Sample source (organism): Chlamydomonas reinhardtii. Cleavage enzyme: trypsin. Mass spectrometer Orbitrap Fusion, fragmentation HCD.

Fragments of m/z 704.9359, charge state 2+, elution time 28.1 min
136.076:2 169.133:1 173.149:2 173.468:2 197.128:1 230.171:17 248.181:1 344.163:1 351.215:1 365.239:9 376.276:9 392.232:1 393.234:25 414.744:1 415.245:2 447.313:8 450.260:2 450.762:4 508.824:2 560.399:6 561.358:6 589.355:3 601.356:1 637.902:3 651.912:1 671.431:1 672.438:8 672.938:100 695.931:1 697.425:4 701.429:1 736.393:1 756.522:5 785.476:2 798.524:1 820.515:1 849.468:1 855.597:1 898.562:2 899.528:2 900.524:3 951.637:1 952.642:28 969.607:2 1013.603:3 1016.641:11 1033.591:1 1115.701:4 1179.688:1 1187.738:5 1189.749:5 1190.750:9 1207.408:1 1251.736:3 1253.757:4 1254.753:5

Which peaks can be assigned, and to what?
376.28 [y1], 447.31 [y2], 560.40 [y3], 820.52 [y5], 1016.64 [y7], 508.82 [y7²⁺], 393.23 [b1], 589.36 [b3], 736.39 [b4], 849.47 [b5], 1033.59 [b7], 756.52 [y5-CH4SO], 952.64 [y7-CH4SO], 785.48 [b5-CH4SO], 898.56 [b6-CH4SO], 365.24 [a1], 561.36 [a3], 672.94 [parent-CH4SO²⁺], 695.93 [parent-H2O²⁺], 344.16 [int(PVM[Oxidation])], 136.08 [imm(Y)], 230.17 [tag ion]

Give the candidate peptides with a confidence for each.
[TMT6plex]-YPVM[Oxidation]LLAK[TMT6plex] (prob. 99%)

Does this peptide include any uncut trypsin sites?
Missed cleavages: none.

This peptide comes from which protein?
Adenosine kinase (CHLRE_03g204601v5, A0A2K3DZ72), residues 197 to 204.

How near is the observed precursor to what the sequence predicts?
Calculated m/z: 704.9355; error: +0.5 ppm.

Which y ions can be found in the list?
y1, y2, y3, y5 and y7.